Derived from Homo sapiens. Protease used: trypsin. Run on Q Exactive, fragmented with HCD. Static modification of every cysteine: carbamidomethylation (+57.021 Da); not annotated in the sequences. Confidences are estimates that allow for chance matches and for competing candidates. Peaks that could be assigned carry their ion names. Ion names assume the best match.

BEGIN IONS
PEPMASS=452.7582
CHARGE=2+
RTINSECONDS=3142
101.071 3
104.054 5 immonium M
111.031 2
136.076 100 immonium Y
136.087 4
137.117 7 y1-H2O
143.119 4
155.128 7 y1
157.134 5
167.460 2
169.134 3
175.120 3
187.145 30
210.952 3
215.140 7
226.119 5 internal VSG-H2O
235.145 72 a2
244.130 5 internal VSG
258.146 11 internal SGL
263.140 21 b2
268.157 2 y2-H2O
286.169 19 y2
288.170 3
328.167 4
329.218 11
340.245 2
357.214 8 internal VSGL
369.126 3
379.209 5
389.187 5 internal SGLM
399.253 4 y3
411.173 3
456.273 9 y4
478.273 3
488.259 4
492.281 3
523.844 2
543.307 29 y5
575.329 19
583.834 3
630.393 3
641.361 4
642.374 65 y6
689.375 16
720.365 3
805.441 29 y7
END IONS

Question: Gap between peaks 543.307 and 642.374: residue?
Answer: gap=99.067; residue=valine (V); residue mass=99.068

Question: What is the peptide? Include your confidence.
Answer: VYVSGLMK[+8.0142] - 99%

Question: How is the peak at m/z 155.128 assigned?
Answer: The peak at m/z 155.128 comes from y1, that is, the last residue (K), charge 1+.

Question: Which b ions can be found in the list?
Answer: b2.

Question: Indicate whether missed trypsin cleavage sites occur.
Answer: None.